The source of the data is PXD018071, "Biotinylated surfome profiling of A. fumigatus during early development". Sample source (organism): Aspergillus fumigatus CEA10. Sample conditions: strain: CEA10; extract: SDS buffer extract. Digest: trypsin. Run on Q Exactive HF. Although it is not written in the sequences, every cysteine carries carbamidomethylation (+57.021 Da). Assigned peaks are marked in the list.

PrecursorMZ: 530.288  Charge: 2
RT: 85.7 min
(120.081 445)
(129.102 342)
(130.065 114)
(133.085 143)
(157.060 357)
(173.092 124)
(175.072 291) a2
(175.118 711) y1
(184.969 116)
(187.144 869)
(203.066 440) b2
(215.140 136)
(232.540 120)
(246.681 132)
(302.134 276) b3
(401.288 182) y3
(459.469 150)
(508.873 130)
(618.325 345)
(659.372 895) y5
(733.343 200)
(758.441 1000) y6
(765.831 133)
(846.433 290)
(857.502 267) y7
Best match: SDVVEELLR (very high)
Modifications: none
Chemical formula: C45H78N12O17
Calculated mass: 1058.5608 Da
Backbone bonds with an ion: 5 of 8
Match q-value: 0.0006
From protein: Clathrin heavy chain (KXV57_001556, A0A8H4I9T1)
Position in protein: 1479-1487
Neutral mass: 1058.561 Da
Order taken from the database: S1-D2